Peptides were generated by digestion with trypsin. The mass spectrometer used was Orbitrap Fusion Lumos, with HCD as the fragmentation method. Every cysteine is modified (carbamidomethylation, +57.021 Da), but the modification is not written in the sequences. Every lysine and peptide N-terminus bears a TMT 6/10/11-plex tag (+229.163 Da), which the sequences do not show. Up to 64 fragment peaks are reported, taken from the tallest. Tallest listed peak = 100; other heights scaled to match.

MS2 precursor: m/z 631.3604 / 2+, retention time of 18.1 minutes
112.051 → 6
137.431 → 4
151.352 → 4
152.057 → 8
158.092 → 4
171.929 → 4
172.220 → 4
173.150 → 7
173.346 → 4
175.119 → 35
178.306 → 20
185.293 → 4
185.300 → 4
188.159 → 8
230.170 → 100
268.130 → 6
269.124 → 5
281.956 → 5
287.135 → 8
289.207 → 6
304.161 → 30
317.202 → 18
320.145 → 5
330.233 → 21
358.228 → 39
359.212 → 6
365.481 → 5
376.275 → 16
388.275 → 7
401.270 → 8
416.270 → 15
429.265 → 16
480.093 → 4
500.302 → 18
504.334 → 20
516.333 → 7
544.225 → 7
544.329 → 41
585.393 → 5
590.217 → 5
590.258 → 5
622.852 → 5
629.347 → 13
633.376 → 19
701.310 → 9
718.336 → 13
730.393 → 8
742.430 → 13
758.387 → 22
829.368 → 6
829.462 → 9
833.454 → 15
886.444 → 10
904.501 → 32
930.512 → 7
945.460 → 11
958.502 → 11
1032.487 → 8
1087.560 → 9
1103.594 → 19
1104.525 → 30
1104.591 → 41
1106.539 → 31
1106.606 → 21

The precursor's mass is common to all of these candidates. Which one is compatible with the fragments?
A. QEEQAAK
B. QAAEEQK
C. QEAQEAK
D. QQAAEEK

QAAEEQK, choice B. Per candidate, the matched b and y ions number 4 for A, 11 for B, 4 for C and 4 for D.

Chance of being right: 99%
Identified fragments:
230.17	cleaved tag
330.23	a1
358.23	b1
376.28	y1
401.27	a2
429.27	b2
500.30	b3
504.33	y2
622.85	p-NH3²⁺
629.35	b4
633.38	y3
730.39	a5
758.39	b5
833.45	y5
886.44	b6
904.50	y6
Likely interfering peptide: SVQPTSEER (2+), giving y1 175.12, y2 304.16, b2 416.27, b3 544.33, y6 718.34, b5 742.43, b6 829.46, y8 945.46, b7 958.50